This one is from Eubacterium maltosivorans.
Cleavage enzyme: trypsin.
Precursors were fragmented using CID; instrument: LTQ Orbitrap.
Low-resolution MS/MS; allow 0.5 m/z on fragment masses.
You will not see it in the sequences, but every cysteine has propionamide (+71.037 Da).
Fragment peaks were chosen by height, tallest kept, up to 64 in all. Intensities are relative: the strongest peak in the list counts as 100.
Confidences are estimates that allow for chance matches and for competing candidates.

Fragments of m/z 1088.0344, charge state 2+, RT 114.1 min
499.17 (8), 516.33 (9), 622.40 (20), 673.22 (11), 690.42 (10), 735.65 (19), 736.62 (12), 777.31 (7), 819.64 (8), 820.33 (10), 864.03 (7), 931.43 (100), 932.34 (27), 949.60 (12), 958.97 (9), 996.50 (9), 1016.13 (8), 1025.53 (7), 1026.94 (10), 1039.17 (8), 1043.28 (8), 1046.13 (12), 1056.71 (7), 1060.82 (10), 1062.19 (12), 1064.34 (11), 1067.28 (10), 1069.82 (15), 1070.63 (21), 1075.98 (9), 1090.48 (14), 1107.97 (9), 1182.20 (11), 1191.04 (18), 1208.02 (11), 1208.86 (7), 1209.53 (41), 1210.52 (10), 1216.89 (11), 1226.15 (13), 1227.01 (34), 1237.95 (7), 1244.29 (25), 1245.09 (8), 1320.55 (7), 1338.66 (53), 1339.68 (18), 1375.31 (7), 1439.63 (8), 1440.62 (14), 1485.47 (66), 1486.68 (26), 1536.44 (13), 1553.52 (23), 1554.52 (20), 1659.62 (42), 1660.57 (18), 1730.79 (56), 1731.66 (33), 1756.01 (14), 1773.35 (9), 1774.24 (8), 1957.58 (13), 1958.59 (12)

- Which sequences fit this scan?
  SGNSVACFEDYPVLGYAIAK (0.99)

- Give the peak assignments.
  499.17 → b6-17
516.33 → b6
622.40 → y6
673.22 → b7-17
690.42 → b7
820.33 → b8-17
931.43 → y9
932.34 → y9+i
958.97 → y17(2+)
1016.13 → y18(2+)
1064.34 → b10-17
1209.53 → y11
1210.52 → y11+i
1244.29 → b11
1320.55 → y12-18
1338.66 → y12
1339.68 → y12+i
1440.62 → b13
1485.47 → y13
1536.44 → b14-17
1553.52 → b14
1554.52 → b14+i
1659.62 → y14
1660.57 → y14+i
1730.79 → y15
1731.66 → y15+i
1957.58 → b18
1958.59 → b18+i

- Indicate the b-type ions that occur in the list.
  b6, b7, b11, b13, b14 and b18.